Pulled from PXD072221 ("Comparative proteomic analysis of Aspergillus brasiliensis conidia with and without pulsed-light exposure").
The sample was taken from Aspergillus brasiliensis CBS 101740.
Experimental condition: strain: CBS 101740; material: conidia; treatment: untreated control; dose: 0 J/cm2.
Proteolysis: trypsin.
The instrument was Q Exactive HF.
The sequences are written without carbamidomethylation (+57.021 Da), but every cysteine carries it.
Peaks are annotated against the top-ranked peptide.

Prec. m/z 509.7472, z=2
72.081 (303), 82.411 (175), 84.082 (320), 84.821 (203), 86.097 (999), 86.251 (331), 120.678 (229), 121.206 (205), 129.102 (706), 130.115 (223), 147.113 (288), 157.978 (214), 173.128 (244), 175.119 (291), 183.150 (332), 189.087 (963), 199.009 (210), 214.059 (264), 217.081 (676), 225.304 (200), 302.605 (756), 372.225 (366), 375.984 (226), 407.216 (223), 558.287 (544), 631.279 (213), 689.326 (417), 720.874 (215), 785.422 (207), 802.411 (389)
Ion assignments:
| m/z | ion |
|---|---|
| 84.082 | immonium K-NH3 |
| 86.097 | immonium L/I |
| 129.102 | y1-H2O |
| 147.113 | y1 |
| 189.087 | a2 |
| 217.081 | b2 |
| 372.225 | y4 |
| 558.287 | y6 |
| 689.326 | y7 |
| 802.411 | y8 |
Putative peptide: SELMADGPAK
Confidence in the match: 99%
Elemental formula: C42H71N11O16S; Matched intensity: 52%; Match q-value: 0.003; Protein: Uncharacterized protein (ASPBRDRAFT_201675, A0A1L9U1N3); Protein positions: 581-590; Order not shown by the fragments: S1-E2, A5-D6, G7-A9